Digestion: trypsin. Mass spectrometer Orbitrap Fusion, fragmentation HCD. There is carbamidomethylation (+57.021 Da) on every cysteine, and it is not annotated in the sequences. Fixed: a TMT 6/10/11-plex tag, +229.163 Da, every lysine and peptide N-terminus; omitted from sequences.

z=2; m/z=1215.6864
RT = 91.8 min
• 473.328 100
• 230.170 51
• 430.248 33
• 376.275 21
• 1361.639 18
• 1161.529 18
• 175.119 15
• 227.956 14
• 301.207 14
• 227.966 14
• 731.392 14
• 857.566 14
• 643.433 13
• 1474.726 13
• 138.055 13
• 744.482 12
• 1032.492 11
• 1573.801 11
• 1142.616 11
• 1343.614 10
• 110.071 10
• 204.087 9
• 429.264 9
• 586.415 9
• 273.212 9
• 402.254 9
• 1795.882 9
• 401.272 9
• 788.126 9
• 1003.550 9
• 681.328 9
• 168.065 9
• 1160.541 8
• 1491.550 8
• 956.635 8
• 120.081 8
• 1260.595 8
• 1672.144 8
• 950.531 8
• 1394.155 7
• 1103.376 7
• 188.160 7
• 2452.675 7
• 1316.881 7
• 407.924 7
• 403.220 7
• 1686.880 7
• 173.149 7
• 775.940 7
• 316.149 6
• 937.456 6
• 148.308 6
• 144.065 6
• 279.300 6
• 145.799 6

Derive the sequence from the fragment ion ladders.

Neutral mass 2429.358 Da (precursor m/z 1215.6864, 2+).

Beginning at water plus a proton (19.018), read the y ions from the C-terminus:
y1 376.275: +357.257 = K(+229.16)
y2 473.328: +97.053 = P
y3 586.415: +113.087 = L/I
y4 643.433: +57.018 = G
y5 744.482: +101.049 = T
y6 857.566: +113.084 = L/I
y7 956.635: +99.069 = V
Remaining mass between the last y ion and MH+: 1473.73 = a stretch that the mass alone does not identify

From a start of one proton (1.007), the b ions read from the N-terminal end:
b1 301.207: +300.200 = A with the terminal +229.16
b2 430.248: +129.041 = maybe E
b? 731.392: +301.144 = a stretch that the mass alone does not identify
b? 1032.492: +301.100 = a gap that may be D + W (this step gives no order)
b? 1161.529: +129.037 = E
b? 1260.595: +99.066 = V
b? 1361.639: +101.044 = T
b? 1474.726: +113.087 = L/I
b? 1573.801: +99.075 = V
b? 1686.880: +113.079 = L/I

Together the steps give A[gap 129.041][gap 301.144][gap 301.100]EVTLVLTGLPK, with each open stretch written as its mass. L = Leu or Ile.

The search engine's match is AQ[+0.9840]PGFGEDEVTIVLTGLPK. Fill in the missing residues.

Q[+0.9840] accounts for the 129.041 gap (calc. 129.043).
PGF accounts for the 301.144 gap (calc. 301.143).
GED accounts for the 301.100 gap (calc. 301.091).
Peptide mass: 2429.346 Da (calculated).

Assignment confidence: 90%
Annotation: y1 (376.275), y2 (473.328), y3 (586.415), y4 (643.433), y5 (744.482), y6 (857.566), y7 (956.635), b1 (301.207), b2 (430.248), b5 (731.392), b8 (1032.492), b9 (1161.529), b10 (1260.595), b11 (1361.639), b12 (1474.726), b13 (1573.801), b14 (1686.880), a1 (273.212), a2 (402.254), imm(F) (120.081), intact tag (230.170)